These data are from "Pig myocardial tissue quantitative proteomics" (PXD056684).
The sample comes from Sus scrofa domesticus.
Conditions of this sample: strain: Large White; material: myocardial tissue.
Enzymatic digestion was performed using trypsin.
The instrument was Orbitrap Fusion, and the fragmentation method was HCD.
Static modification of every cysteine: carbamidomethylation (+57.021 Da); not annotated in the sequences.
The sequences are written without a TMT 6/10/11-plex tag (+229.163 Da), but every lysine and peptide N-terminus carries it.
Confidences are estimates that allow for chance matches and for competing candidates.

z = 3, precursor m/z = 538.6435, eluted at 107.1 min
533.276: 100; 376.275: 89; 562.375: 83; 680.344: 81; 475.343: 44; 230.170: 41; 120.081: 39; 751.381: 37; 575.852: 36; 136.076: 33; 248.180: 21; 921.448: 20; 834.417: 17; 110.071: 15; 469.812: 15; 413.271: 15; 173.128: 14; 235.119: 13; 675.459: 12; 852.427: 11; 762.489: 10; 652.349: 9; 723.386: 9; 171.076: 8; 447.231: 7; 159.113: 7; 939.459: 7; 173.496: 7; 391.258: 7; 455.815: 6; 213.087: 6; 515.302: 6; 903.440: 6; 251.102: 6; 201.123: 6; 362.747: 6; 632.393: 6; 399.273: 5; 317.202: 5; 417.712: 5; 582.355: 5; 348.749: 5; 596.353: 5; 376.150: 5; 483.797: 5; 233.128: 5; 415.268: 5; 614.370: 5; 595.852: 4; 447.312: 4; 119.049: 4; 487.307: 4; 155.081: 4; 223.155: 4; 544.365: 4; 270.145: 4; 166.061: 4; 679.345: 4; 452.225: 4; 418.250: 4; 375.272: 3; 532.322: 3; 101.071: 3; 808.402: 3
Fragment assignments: y1 +K at 376.275, y2 +V at 475.343, y3 +S at 562.375, y4 +L at 675.459, y5 +S at 762.489, b1 +S at 317.202, b2 +T at 418.250, b3 +D at 533.276, b4 +F at 680.344, b5 +A at 751.381, b6 +T at 852.427, b7 +S at 939.459, y3-H2O at 544.365, y8-H2O^2 at 532.322, b6-H2O at 834.417, b7-H2O at 921.448, a4 at 652.349, a5 at 723.386, int(SL-CO) at 173.128, int(SL) at 201.123, Imm-F at 120.081, whole tag at 230.170
Shortlist:
1) STDFATSLSVK [99%]
Elemental formula: C66[13C]8H122N14[15N]2O23; Theoretical neutral mass: 1612.9078 Da; Explained intensity: 66%; Bond coverage: 10 of 10; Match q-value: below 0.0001; Residues whose order the peaks leave open: none